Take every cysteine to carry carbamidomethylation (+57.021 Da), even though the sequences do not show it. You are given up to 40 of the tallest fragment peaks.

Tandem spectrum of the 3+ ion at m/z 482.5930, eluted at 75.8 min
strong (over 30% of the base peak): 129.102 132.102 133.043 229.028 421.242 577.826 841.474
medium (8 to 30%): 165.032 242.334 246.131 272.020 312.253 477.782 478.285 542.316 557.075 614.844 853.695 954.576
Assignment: KKLN(+0.98)GLADLEACI (confidence 90%)
PTMs: deamidation on N4
From protein: Prolyl endopeptidase-like (PREPL, Q4J6C6)
Location: 527-539
Species: Homo sapiens
Measured neutral mass: 1444.757 Da
Stretches of unproven order: L3-D8
Ion assignments: 132.10 y1, 129.10 b2^2+, 841.47 b8, 421.24 b8^2+, 954.58 b9, 477.78 b9^2+, 542.32 b10^2+, 577.83 b11^2+, 133.04 C(cam) immonium, 478.29 b9^2+ iso1

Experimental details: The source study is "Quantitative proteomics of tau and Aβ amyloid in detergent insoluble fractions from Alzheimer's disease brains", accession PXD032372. This sample is of Homo sapiens origin. 1% sarkosyl extraction of frontal cortex, 100,000g pellet, trypsin or Lys-N digestion, stable isotope labelled standards, label-free LC-MS/MS on Orbitrap. Conditions of this sample: material: frontal cortex; clinical group: Alzheimer's disease. Enzyme used for proteolysis: Lys-N. The mass spectrometer used was Orbitrap Eclipse, with HCD as the fragmentation method.